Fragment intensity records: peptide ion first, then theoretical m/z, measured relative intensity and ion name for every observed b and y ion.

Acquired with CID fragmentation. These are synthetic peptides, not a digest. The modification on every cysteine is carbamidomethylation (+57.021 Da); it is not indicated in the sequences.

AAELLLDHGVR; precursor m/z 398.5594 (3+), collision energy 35
	922.547 ... 0.1 y8
	920.484 ... 0.1 b9
	809.463 ... 0.2 y7
	726.403 ... 0.2 b7
	696.379 ... 0.5 y6
	611.376 ... 0.5 b6
	583.295 ... 1.4 y5
	561.817 ... 11.8 y10^2
	526.298 ... 100.0 y9^2
	498.292 ... 1.5 b5
	468.268 ... 0.9 y4
	461.777 ... 15.6 y8^2
	432.235 ... 0.2 b8^2
	405.235 ... 6.0 y7^2
	385.208 ... 2.3 b4
	348.693 ... 9.8 y6^2
	331.209 ... 0.8 y3
	292.151 ... 3.6 y5^2
	274.187 ... 0.2 y2
	272.124 ... 2.9 b3
	234.638 ... 1.0 y4^2
	175.119 ... 0.2 y1
	143.081 ... 7.6 b2

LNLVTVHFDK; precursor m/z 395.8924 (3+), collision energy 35
	958.536 ... 0.1 y8
	845.452 ... 4.1 y7
	777.462 ... 0.1 b7
	746.383 ... 17.3 y6
	645.336 ... 3.8 y5
	640.403 ... 0.4 b6
	546.267 ... 8.5 y4
	541.334 ... 1.8 b5
	536.793 ... 100.0 y9^2
	520.282 ... 8.0 b9^2
	462.769 ... 0.7 b8^2
	440.287 ... 1.8 b4
	409.208 ... 3.7 y3
	389.235 ... 0.1 b7^2
	341.218 ... 12.7 b3
	323.171 ... 5.1 y5^2
	273.637 ... 4.4 y4^2
	262.140 ... 1.1 y2
	228.134 ... 52.9 b2
	205.108 ... 0.1 y3^2
	147.113 ... 2.1 y1
	131.574 ... 1.3 y2^2

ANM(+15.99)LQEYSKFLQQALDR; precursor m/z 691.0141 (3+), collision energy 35
	1497.770 ... 0.1 y12
	1469.709 ... 0.9 b12
	1368.727 ... 0.2 y11
	1341.651 ... 4.4 b11
	1228.567 ... 4.9 b10
	1205.664 ... 0.3 y10
	1118.632 ... 0.4 y9
	1081.498 ... 4.4 b9
	990.537 ... 8.1 y8
	953.403 ... 3.7 b8
	948.962 ... 7.2 b16^2
	943.477 ... 65.2 y15^2
	891.448 ... 6.9 b15^2
	869.960 ... 100.0 y14^2
	866.371 ... 5.3 b7
	843.468 ... 15.7 y7
	834.906 ... 20.2 b14^2
	813.418 ... 86.1 y13^2
	799.388 ... 16.8 b13^2
	749.388 ... 51.4 y12^2
	735.358 ... 14.1 b12^2
	730.384 ... 57.8 y6
	703.308 ... 5.3 b6
	684.867 ... 13.9 y11^2
	671.329 ... 13.8 b11^2
	614.787 ... 13.3 b10^2
	603.336 ... 35.7 y10^2
	602.326 ... 39.4 y5
	574.265 ... 9.2 b5
	559.819 ... 13.0 y9^2
	541.253 ... 6.2 b9^2
	495.772 ... 2.7 y8^2
	474.267 ... 26.8 y4
	446.207 ... 9.4 b4
	422.238 ... 3.0 y7^2
	403.230 ... 19.8 y3
	365.696 ... 3.6 y6^2
	333.123 ... 12.6 b3
	301.666 ... 1.1 y5^2
	290.146 ... 6.2 y2
	202.119 ... 0.1 y3^2
	186.087 ... 0.1 b2

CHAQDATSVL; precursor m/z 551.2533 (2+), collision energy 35
	970.405 ... 10.4 b9
	871.336 ... 29.3 b8
	804.410 ... 0.6 y8
	784.304 ... 24.4 b7
	683.257 ... 11.2 b6
	612.219 ... 2.6 b5
	605.314 ... 2.2 y6
	497.193 ... 3.8 b4
	490.287 ... 1.9 y5
	485.706 ... 100.0 b9^2
	436.172 ... 12.9 b8^2
	419.250 ... 7.6 y4
	392.656 ... 3.8 b7^2
	369.134 ... 1.1 b3
	342.132 ... 0.5 b6^2
	318.202 ... 7.5 y3
	306.613 ... 0.1 b5^2
	298.097 ... 1.3 b2
	231.170 ... 9.9 y2

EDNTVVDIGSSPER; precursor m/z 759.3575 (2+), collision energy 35
	1388.665 ... 0.1 y13
	1343.596 ... 1.6 b13
	1273.638 ... 1.1 y12
	1214.554 ... 0.2 b12
	1159.595 ... 3.4 y11
	1117.501 ... 5.0 b11
	1058.548 ... 13.9 y10
	1030.469 ... 7.4 b10
	959.479 ... 100.0 y9
	943.437 ... 6.9 b9
	886.415 ... 13.7 b8
	860.411 ... 56.9 y8
	773.331 ... 3.3 b7
	745.384 ... 14.8 y7
	658.304 ... 9.2 b6
	637.323 ... 2.2 y12^2
	632.300 ... 78.2 y6
	580.301 ... 0.5 y11^2
	575.278 ... 15.3 y5
	559.236 ... 17.3 b5
	488.246 ... 18.5 y4
	480.243 ... 0.3 y9^2
	460.167 ... 4.0 b4
	401.214 ... 15.7 y3
	373.196 ... 0.1 y7^2
	359.120 ... 1.6 b3
	304.162 ... 0.4 y2
	245.077 ... 0.4 b2

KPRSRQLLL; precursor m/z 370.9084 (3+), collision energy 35
	866.532 ... 0.1 b7
	753.448 ... 0.1 b6
	729.462 ... 0.1 y6
	642.430 ... 0.3 y5
	625.389 ... 0.1 b5
	491.811 ... 80.0 y8^2
	490.312 ... 32.0 b8^2
	486.329 ... 0.7 y4
	469.288 ... 1.0 b4
	443.285 ... 0.8 y7^2
	433.770 ... 3.0 b7^2
	382.256 ... 1.9 b3
	377.228 ... 0.2 b6^2
	365.235 ... 100.0 y6^2
	358.270 ... 0.3 y3
	321.719 ... 20.3 y5^2
	245.186 ... 2.9 y2
	235.148 ... 0.9 b4^2
	226.155 ... 0.4 b2
	191.632 ... 0.1 b3^2
	132.102 ... 9.8 y1
	113.581 ... 0.1 b2^2

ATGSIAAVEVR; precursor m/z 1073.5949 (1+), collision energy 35
	1002.558 ... 19.5 y10
	901.510 ... 100.0 y9
	899.483 ... 21.2 b10
	844.489 ... 42.4 y8
	800.415 ... 34.8 b9
	757.457 ... 51.2 y7
	671.372 ... 29.8 b8
	644.373 ... 55.5 y6
	573.336 ... 48.0 y5
	572.304 ... 27.8 b7
	502.298 ... 23.6 y4
	501.267 ... 12.2 b6
	430.230 ... 5.3 b5
	403.230 ... 12.9 y3
	317.146 ... 3.4 b4

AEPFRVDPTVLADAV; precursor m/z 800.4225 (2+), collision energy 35
	1482.759 ... 0.4 b14
	1411.722 ... 2.0 b13
	1399.758 ... 2.4 y13
	1302.705 ... 0.2 y12
	1296.695 ... 10.9 b12
	1225.658 ... 28.5 b11
	1155.637 ... 3.0 y11
	1112.573 ... 68.8 b10
	1013.505 ... 7.1 b9
	999.536 ... 2.1 y10
	912.457 ... 5.1 b8
	900.467 ... 4.4 y9
	815.405 ... 33.6 b7
	785.440 ... 18.6 y8
	764.904 ... 1.0 y14^2
	741.883 ... 84.3 b14^2
	706.364 ... 100.0 b13^2
	700.383 ... 40.3 y13^2
	700.378 ... 40.3 b6
	688.388 ... 1.7 y7
	651.856 ... 1.0 y12^2
	648.851 ... 16.9 b12^2
	613.332 ... 15.6 b11^2
	601.309 ... 3.9 b5
	587.340 ... 3.4 y6
	578.322 ... 0.6 y11^2
	556.790 ... 11.9 b10^2
	507.256 ... 0.7 b9^2
	488.271 ... 17.5 y5
	456.732 ... 1.2 b8^2
	445.208 ... 0.4 b4
	408.206 ... 0.1 b7^2
	375.187 ... 4.2 y4
	304.150 ... 2.0 y3
	298.140 ... 0.5 b3